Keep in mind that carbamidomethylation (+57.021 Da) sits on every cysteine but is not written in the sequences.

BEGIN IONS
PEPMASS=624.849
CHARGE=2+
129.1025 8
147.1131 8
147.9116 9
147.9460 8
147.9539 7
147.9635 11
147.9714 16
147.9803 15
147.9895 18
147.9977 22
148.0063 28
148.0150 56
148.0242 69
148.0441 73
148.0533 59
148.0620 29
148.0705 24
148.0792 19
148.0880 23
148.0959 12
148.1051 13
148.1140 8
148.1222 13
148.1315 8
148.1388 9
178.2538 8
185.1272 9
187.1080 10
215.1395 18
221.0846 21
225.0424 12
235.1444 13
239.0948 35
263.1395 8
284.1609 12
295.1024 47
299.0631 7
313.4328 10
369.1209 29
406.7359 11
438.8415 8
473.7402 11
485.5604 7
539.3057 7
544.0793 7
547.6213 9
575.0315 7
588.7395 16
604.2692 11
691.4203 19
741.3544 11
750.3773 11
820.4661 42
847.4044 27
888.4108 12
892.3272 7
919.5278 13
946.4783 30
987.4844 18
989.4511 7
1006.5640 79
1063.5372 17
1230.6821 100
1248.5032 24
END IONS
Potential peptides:
1) ELSVEEQIK[+8.0142]R[+10.0083] [more likely than not]
Identified fragments:
y1	185.1272
y5	691.4203
y6	820.4661
y7	919.5278
y8	1006.5640
a2	215.1395

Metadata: Derived from Homo sapiens. Proteolysis: trypsin. Measured on Orbitrap Fusion Lumos. Fragment m/z values are singly charged equivalents where a charge could be assigned, and as recorded otherwise.